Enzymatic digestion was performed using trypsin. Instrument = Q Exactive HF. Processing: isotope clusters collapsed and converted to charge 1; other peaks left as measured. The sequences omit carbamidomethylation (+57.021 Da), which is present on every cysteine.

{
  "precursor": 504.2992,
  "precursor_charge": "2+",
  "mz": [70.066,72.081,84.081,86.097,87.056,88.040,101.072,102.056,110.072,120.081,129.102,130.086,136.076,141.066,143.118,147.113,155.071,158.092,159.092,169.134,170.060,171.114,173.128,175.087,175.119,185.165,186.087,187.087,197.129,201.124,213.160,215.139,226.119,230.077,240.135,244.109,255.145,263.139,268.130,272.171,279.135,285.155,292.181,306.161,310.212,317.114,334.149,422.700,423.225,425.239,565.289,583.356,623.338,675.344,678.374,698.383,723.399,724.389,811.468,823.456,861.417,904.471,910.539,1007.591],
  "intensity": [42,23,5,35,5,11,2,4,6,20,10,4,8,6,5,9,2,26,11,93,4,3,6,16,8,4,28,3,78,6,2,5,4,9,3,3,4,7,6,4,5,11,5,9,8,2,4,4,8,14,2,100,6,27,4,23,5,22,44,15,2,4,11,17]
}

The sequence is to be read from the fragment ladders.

The precursor m/z of 504.2992 at charge 2+ translates to a neutral mass of 1006.584 Da.

Reading from the C-terminal end, the y series starts at water plus a proton (19.018):
y1 175.119: +156.101 = R
y2 272.171: +97.052 = P
y ion 583.356: +311.185 = an unresolved gap
y ion 698.383: +115.027 = D
y ion 811.468: +113.085 = L/I
y ion 910.539: +99.071 = V
Final y -> MH+: 97.05 = P

The b series is read from the N-terminus and starts from a proton (1.007):
b2 197.129: +196.122 = a gap consistent with P + V
b3 310.212: +113.083 = L/I
b4 425.239: +115.027 = D
b6 623.338: +198.099 = a gap consistent with P + T
The gap from the last b ion to the whole peptide (MH+, less water) is 366.24, which corresponds to an unresolved gap

Across the two ladders, b 623.338 to the complement of y 272.171: 113.09 = L/I

The steps fix PVLD[198.099]LPR, where a mass stands for residues that they leave open. L is written for L/I.

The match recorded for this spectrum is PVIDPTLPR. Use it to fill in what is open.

PT weighs 198.100, for the gap of 198.099.
Calculated mass 1006.581 Da; observed 1006.584 Da.

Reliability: firm
Interpreted peaks: 70.066 (imm P), 72.081 (imm V), 86.097 (imm L/I), 88.040 (imm D), 158.092 (y1-NH3), 169.134 (a2), 175.119 (y1), 185.165 (internal VI-CO), 197.129 (b2), 213.160 (internal VI), 215.139 (internal TL), 255.145 (y2-NH3), 272.171 (y2), 292.181 (y5^2+), 310.212 (b3), 425.239 (b4), 583.356 (y5), 623.338 (b6), 698.383 (y6), 811.468 (y7), 910.539 (y8), 1007.591 (prec)